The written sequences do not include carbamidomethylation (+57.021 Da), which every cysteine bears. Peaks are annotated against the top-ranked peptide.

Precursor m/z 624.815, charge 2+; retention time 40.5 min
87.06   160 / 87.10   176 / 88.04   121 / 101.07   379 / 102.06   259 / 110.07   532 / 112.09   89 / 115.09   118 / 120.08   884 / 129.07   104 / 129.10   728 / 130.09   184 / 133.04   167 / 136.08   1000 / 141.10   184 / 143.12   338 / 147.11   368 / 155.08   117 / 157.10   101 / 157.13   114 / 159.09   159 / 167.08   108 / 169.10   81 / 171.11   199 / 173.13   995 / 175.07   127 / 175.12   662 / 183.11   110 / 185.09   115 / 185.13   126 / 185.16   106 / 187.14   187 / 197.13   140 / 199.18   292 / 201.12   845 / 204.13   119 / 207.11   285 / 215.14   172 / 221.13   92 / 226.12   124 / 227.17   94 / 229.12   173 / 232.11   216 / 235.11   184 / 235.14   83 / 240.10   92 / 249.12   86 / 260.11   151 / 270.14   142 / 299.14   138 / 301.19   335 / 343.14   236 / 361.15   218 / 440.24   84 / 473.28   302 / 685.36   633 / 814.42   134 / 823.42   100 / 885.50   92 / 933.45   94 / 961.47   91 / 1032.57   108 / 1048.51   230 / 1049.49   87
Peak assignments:
ion	m/z
y1 +R	175.12
y4 +GQI	473.28
y6 +PD	685.36
y8 +FE	961.47
y9 +S	1048.51
b2 +SL	201.12
b2-H2O	183.11
b3-H2O	270.14
a2	173.13
immonium D	88.04
immonium Q	101.07
immonium E	102.06
immonium R-NH3	112.09
immonium F	120.08
Proposed sequence: SLSFEPDGQIR
Est. probability: 99%
Lower-ranked matches: n/a
Modified residues: none; Chemical formula: C54H85N15O19; Calculated mass: 1247.6146 Da; Matched intensity: 38%; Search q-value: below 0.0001; From protein: Discoidin, CUB and LCCL domain-containing protein 1 (DCBLD1, Q8N8Z6); Residues: 258-268; Species: Homo sapiens; Stretches of unproven order: S1-L2, F4-E5, P6-D7, G8-I10

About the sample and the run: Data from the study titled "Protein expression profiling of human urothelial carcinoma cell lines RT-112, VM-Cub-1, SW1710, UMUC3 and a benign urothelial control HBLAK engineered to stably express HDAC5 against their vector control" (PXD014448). The sample was prepared from Homo sapiens. Experimental condition: strain: UM-UC-3; material: cultured cells; genotype: HDAC5 overexpression (lentiviral); health: urothelial carcinoma; medium: DMEM GlutaMAX with 10% fetal calf serum. The protease used was trypsin. The mass spectrometer used was Q Exactive, with HCD as the fragmentation method.